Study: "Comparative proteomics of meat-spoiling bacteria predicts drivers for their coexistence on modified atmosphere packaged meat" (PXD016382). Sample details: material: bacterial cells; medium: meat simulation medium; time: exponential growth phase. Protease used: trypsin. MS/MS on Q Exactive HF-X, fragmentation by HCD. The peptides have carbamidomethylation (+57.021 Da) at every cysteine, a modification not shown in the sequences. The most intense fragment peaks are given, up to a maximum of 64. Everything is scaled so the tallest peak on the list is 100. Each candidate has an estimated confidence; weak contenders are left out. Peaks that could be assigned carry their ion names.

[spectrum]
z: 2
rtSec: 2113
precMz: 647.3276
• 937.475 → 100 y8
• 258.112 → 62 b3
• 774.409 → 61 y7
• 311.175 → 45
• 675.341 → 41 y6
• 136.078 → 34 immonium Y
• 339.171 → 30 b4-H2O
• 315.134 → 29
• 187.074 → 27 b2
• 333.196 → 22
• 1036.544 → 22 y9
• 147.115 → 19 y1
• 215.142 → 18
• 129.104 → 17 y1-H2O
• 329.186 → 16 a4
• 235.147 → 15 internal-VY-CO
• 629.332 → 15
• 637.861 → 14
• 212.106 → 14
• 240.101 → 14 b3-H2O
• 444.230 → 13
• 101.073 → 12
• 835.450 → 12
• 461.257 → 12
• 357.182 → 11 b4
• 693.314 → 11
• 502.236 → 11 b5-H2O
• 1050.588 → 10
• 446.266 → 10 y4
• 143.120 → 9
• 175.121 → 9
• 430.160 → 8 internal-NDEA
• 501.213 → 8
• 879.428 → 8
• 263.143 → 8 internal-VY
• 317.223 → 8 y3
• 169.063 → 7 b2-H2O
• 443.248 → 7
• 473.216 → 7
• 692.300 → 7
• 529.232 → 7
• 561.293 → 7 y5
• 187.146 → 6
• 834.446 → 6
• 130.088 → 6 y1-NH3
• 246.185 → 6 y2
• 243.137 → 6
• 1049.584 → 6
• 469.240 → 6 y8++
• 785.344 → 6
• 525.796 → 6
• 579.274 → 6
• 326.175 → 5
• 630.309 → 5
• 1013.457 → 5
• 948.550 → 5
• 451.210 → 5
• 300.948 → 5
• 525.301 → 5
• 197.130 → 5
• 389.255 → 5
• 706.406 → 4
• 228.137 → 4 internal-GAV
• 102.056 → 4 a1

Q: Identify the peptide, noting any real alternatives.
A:
- EGAVYVNDEAVK (0.99)